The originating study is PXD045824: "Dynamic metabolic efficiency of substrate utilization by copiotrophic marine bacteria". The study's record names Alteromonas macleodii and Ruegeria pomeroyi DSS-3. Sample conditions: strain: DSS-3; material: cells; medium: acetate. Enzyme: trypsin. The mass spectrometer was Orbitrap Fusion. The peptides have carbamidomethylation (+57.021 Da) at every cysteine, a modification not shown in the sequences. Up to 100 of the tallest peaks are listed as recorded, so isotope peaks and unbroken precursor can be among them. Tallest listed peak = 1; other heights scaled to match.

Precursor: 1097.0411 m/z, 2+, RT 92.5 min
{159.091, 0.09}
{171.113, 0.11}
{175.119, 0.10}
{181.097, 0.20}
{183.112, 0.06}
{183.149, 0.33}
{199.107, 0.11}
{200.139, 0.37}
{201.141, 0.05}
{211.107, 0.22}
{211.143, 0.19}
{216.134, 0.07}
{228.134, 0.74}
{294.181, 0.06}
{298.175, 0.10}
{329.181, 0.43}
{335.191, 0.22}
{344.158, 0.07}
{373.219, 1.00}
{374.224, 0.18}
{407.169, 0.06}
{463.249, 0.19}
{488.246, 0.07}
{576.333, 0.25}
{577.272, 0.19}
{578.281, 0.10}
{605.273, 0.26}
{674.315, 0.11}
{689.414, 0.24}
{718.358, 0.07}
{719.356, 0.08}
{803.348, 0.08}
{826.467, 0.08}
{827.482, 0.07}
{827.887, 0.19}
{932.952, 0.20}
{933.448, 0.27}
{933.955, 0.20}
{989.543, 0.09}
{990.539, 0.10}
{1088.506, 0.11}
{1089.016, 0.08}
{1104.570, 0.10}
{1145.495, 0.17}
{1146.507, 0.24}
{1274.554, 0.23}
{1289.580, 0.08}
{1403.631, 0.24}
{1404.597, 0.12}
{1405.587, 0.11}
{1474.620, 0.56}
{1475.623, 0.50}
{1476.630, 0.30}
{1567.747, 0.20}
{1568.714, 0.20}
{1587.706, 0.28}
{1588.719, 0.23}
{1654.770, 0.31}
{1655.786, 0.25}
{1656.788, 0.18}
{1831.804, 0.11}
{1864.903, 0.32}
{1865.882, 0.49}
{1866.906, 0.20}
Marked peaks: 335.19 y3, 463.25 y4, 576.33 y5, 689.41 y6, 826.47 y7, 989.54 y8, 1104.57 y9, 1567.75 y13, 1654.77 y14, 827.89 y14²⁺, 1864.90 y16, 932.95 y16²⁺, 228.13 b2, 329.18 b3, 216.13 y2-H2O, 211.11 b2-NH3, 200.14 a2, 298.18 internal-PIS, 201.14 a2+i, 933.45 y16²⁺+i, 933.96 y16²⁺+2i, 990.54 y8+i, 1655.79 y14+i, 1656.79 y14+2i
Plausible peptides:
* NLTPISGYNEDYHILQTSK: high
PTMs: none; Elemental formula: C97H149N25O33; Mass error: -3.3 ppm; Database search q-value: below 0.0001; Precursor neutral mass: 2192.068 Da; Order not shown by the fragments: N1-L2, P4-I5, G7-E10, T17-K19